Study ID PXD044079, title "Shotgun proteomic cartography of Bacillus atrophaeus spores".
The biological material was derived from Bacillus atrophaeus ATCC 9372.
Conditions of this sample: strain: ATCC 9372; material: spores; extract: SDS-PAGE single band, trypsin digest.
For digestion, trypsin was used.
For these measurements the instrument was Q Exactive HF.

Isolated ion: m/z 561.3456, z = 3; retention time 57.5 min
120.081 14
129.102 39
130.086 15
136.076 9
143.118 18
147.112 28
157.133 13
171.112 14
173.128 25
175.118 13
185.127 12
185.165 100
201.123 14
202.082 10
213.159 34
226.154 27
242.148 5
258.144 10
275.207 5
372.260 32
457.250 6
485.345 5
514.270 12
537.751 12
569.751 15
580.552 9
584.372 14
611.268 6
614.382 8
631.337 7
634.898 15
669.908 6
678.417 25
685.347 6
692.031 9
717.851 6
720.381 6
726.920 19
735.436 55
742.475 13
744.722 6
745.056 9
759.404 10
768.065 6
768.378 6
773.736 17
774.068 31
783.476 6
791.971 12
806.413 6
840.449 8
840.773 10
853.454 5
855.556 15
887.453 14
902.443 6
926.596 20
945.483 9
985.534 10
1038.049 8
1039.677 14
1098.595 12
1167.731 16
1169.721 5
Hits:
#1 VLNSTGALALKEIPKK, 0.99
Modifications: none
Calculated mass: 1681.0138 Da
Matched intensity: 60%
Bonds covered: 14 of 15
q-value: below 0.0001
Precursor neutral mass: 1681.015 Da
Identified fragments: 129.102 (y1-18), 130.086 (y1-17), 147.112 (y1), 157.133 (internal-AL-28), 185.127 (internal-AL), 185.165 (a2), 202.082 (internal-NS), 213.159 (b2), 226.154 (internal-PK), 242.148 (internal-GAL), 258.144 (internal-KE), 275.207 (y2), 372.260 (y3), 485.345 (y4), 584.372 (y11(2+)), 614.382 (y5), 634.898 (y12(2+)), 669.908 (y13-17(2+)), 678.417 (y13(2+)), 726.920 (y14-17(2+)), 735.436 (y14(2+)), 742.475 (y6), 783.476 (y15-17(2+)), 791.971 (y15(2+)), 855.556 (y7), 926.596 (y8), 1039.677 (y9), 1167.731 (y11)